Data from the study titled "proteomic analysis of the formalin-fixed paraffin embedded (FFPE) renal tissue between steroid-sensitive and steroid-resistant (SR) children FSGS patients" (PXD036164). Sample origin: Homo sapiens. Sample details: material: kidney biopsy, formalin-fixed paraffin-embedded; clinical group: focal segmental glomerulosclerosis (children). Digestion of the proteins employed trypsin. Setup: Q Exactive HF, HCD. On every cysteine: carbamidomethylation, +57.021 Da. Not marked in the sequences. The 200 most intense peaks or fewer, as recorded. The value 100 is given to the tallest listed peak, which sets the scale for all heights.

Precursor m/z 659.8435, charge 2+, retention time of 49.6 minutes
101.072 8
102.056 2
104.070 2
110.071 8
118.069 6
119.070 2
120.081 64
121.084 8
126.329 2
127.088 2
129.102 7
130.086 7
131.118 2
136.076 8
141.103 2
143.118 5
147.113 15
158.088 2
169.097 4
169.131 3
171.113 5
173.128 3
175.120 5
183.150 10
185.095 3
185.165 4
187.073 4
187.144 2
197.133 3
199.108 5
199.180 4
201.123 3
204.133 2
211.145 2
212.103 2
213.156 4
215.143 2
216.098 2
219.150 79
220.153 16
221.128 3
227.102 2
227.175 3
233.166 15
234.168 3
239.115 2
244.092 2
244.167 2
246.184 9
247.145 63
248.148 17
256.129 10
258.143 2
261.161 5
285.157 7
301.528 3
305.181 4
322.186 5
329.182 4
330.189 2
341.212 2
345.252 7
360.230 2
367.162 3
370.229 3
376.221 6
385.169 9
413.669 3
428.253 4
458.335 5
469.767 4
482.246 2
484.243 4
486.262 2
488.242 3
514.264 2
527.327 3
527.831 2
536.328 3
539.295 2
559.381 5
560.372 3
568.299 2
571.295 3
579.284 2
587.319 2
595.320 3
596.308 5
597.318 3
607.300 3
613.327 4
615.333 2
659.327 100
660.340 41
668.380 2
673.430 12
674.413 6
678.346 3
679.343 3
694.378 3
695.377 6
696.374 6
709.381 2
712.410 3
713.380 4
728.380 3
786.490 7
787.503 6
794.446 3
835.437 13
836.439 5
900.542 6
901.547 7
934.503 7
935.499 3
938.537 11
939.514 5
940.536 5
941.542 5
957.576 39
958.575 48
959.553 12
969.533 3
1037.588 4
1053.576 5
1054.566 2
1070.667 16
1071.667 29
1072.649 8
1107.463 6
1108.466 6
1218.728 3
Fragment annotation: 147.113 [y1], 305.181 [y3], 376.221 [y4], 835.437 [y8], 934.503 [y9], 199.108 [b2], 256.129 [b3], 385.169 [b4], 484.243 [b5], 129.102 [y1-H2O], 130.086 [y1-NH3], 367.162 [b4-H2O], 171.113 [a2], 102.056 [imm E], 836.439 [y8 iso1], 935.499 [y9 iso1]
Peptide call: [+27.9949]-LGGEVSCLVAGTK
Confidence: very low
Other candidates: none
Measured neutral mass: 1317.672 Da